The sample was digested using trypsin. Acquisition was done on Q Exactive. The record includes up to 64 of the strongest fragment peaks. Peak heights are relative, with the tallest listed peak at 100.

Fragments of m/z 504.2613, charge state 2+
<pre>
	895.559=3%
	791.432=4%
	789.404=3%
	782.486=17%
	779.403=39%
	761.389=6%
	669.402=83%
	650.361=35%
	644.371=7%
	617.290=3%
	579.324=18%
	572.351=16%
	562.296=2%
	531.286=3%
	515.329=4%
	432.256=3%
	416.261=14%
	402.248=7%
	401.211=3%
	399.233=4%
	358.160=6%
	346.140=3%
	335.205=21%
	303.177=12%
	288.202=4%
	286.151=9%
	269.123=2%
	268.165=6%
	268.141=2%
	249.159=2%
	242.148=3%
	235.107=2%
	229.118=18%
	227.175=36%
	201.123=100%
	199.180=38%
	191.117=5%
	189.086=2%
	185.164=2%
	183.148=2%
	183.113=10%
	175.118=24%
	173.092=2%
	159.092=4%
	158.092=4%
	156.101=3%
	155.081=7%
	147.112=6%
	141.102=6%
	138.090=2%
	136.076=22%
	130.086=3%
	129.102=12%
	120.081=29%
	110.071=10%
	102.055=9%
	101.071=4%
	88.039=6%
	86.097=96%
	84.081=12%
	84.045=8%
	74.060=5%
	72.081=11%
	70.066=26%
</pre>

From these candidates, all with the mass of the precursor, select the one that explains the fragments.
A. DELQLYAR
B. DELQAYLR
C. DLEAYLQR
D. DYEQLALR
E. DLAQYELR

Result: C, DLEAYLQR. Matched b and y ions stand at 3 for A, 4 for B, 8 for C, 2 for D and 4 for E.

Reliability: secure, 99%
What each peak is: imm E-H2O at 84.045 | imm L/I at 86.097 | a1 at 88.039 | imm Q at 101.071 | imm E at 102.055 | imm Y at 136.076 | y1-NH3 at 158.092 | y1 at 175.118 | a2 at 201.123 | b2 at 229.118 | internal AY at 235.107 | internal LQ at 242.148 | y2-NH3 at 286.151 | y2 at 303.177 | b3 at 358.160 | y3-NH3 at 399.233 | y3 at 416.261 | y4-NH3 at 562.296 | y4 at 579.324 | y5 at 650.361 | y6-H2O at 761.389 | y6 at 779.403